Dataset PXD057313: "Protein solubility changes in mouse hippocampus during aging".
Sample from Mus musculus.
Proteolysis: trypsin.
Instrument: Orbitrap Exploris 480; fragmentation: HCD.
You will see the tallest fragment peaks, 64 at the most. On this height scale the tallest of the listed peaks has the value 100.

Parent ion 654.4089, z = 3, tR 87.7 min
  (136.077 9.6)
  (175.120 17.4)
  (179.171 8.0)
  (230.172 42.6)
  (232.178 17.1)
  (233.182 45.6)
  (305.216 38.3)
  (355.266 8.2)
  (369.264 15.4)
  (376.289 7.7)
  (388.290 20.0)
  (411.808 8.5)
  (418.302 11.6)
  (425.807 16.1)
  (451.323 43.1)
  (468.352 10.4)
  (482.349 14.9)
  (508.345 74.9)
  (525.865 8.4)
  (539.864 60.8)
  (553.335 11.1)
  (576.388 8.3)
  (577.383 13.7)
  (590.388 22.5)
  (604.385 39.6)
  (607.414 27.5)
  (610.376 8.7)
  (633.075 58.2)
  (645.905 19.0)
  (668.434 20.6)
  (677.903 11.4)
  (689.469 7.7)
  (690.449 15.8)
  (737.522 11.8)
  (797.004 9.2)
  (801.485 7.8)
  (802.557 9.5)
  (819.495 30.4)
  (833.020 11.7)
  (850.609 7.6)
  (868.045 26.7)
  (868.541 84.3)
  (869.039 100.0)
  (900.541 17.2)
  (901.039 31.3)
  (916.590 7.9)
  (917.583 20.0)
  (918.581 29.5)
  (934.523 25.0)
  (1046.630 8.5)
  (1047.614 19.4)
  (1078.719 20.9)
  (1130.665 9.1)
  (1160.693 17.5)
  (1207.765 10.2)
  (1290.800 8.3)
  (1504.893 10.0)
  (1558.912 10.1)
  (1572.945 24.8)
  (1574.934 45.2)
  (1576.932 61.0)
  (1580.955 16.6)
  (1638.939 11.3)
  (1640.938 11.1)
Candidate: (+304.21)-K(+304.21)LIDEM(+15.99)VGK(+304.21)
Match confidence: almost certain, 99%
Error: +10.2 ppm
Share of listed intensity explained: 40%
Cleavages seen: 8 of 8
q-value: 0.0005
Protein match: Protein XRP2 (Rp2, Q9EPK2)
Organism: Mus musculus
Order not shown by the fragments: none
What each peak is:
508.345: y2
539.864: b4^2+
633.075: precursor-CH4SO^3+
451.323: y1
604.385: b5^2+
305.216: intact tag
819.495: y5-CH4SO
607.414: y3
934.523: y6-CH4SO
590.388: y3-NH3
1078.719: b4
1047.614: y7-CH4SO
1160.693: y8-CH4SO
425.807: b2^2+
690.449: y4-CH4SO
369.264: b1^2+
482.349: b3^2+
737.522: b1
677.903: b6^2+
1207.765: b5
1290.800: b6-CH4SO
850.609: b2